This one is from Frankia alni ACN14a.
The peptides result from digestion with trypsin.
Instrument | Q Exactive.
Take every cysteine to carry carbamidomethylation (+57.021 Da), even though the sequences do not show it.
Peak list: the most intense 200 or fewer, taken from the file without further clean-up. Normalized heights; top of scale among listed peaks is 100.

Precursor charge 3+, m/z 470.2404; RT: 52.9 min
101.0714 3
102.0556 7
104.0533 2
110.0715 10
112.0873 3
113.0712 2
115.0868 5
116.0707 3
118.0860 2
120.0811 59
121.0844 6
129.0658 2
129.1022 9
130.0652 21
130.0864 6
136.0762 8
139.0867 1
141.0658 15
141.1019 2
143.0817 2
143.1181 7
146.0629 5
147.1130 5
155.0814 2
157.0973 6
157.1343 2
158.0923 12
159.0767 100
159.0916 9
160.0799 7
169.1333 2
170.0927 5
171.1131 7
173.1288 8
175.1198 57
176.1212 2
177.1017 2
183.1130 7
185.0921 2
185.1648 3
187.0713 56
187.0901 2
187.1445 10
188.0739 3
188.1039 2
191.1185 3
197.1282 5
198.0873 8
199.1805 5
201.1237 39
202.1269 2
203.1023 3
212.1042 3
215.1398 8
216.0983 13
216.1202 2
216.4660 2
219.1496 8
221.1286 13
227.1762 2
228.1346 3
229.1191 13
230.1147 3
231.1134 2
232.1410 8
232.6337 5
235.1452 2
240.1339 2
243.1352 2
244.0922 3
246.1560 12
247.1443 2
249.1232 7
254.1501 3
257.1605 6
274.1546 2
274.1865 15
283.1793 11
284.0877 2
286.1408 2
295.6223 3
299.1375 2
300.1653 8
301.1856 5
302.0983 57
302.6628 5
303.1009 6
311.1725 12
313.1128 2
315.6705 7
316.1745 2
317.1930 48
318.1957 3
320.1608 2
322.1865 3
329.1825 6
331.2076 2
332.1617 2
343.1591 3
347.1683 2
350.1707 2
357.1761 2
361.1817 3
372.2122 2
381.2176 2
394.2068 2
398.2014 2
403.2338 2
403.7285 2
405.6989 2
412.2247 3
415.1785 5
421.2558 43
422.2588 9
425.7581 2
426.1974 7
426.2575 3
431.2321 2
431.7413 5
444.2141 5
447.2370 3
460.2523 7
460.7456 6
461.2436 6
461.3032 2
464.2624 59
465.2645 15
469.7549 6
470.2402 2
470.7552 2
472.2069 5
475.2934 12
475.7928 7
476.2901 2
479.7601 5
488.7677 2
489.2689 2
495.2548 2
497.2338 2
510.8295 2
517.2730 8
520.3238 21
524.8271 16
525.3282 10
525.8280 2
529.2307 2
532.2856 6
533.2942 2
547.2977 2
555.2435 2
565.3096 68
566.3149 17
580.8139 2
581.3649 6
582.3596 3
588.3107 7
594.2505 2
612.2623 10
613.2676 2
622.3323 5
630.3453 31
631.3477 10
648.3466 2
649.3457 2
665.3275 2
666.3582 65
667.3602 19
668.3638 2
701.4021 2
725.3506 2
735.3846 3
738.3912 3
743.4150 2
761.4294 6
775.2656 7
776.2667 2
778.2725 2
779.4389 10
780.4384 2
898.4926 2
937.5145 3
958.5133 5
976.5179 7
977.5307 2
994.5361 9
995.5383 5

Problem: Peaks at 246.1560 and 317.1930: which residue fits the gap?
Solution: The distance between the peaks is 71.0370, which fits the residue mass of alanine (A), 71.0371.

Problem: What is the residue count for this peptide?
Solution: Its length is 14 residues.

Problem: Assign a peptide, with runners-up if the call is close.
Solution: DADLGGTLTTFAAR
Posterior probability: 99%
Could also be: none in contention

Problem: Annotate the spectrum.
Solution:
112.0873	imm(R-NH3)
115.0868	int. AA-CO
120.0811	imm(F)
121.0844	imm(F) isotope
143.0817	int. AA
143.1181	int. LG-CO
158.0923	y1-NH3
159.0767	a2
160.0799	a2 isotope
171.1131	int. LG
175.1198	y1
176.1212	y1 isotope
185.0921	int. TT-H2O
187.0713	b2
187.1445	int. TL-CO
188.0739	b2 isotope
197.1282	int. TL-H2O
198.0873	int. GGT-H2O
201.1237	int. DL-CO
202.1269	int. DL-CO isotope
203.1023	int. TT
215.1398	int. TL
216.0983	int. GGT
221.1286	int. TF-CO
228.1346	int. LGG
229.1191	int. DL
231.1134	int. TF-H2O
232.6337	y4++
246.1560	y2
249.1232	int. TF
274.1546	y5-H2O++
284.0877	b3-H2O
286.1408	int. DLG
300.1653	y3-NH3
302.0983	b3
303.1009	b3 isotope
317.1930	y3
318.1957	y3 isotope
320.1608	int. TFA
329.1825	int. LGGT
332.1617	int. TTF-H2O
343.1591	int. DLGG
350.1707	int. TTF
357.1761	int. ADLG
381.2176	y7-H2O++
415.1785	b4
431.7413	y8-H2O++
447.2370	y4-NH3
460.2523	y9-H2O++
460.7456	y9-NH3++
461.2436	y9-NH3++ isotope
464.2624	y4
465.2645	y4 isotope
470.2402	p+++
472.2069	b5
488.7677	y10-H2O++
489.2689	y10-H2O++ isotope
529.2307	b6
547.2977	y5-H2O
565.3096	y5
566.3149	y5 isotope
612.2623	b7-H2O
613.2676	b7-H2O isotope
648.3466	y6-H2O
666.3582	y6
667.3602	y6 isotope
668.3638	y6 2nd isotope
725.3506	b8-H2O
761.4294	y7-H2O
779.4389	y7
780.4384	y7 isotope
937.5145	y9
976.5179	y10-H2O
994.5361	y10
995.5383	y10 isotope

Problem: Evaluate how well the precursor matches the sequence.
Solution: The computed m/z is 470.2404; the error is therefore 0.0 ppm.

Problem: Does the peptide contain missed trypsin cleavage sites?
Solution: There are none.